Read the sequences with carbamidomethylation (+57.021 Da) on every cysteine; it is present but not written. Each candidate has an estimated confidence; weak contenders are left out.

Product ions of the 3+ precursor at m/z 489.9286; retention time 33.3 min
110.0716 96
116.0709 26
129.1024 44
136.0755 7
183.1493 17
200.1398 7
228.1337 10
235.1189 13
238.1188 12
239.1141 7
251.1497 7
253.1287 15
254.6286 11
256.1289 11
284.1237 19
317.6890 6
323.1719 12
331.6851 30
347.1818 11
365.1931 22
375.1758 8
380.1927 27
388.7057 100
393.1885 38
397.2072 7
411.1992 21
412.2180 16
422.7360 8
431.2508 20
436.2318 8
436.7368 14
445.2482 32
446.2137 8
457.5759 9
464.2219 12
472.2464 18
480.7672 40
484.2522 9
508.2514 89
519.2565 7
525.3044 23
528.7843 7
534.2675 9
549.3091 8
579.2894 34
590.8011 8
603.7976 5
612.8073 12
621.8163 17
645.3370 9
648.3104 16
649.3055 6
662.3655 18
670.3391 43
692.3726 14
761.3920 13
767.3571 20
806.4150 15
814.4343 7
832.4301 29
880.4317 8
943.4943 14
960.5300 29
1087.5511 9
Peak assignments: y1 116.07, y2 253.13, y4 411.20, y5 508.25, y5^2+ 254.63, y6 579.29, y7 692.37, y8 806.42, y9^2+ 472.25, y10^2+ 528.78, y12^2+ 621.82, y13^2+ 670.34, b4 412.22, b5 525.30, b6 662.37, b6^2+ 331.69, b7^2+ 388.71, b8^2+ 445.25, b9 960.53, b9^2+ 480.77, y2-18 235.12, y4-18 393.19, y12-18^2+ 612.81, b6-17 645.34, b6-17^2+ 323.17, b7-17^2+ 380.19, b8-17^2+ 436.74, b9-17 943.49, precursor-17^3+ 484.25, int NL-28 200.14, int NL 228.13, int PGT-18 238.12, int TH 239.11, int LH 251.15, int PGT 256.13, int PAD 284.12, int LHN 365.19, int PADL 397.21, int HNLA 436.23, int PADLH 534.27, int PADLHN 648.31, imm H 110.07
What it could be:
- KPADLHNLAPGTHP, confident, 99%
Modified residues: none
Formula: C65H102N20O19
Precursor mass error: +0.7 ppm
Protein: Chloride intracellular channel protein 5 (CLIC5, Q9NZA1)
Protein's organism: Homo sapiens
Residues the ladder does not order: A3-D4, G11-T12

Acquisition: Sample source (organism): Homo sapiens. Ion dissociation was performed by HCD.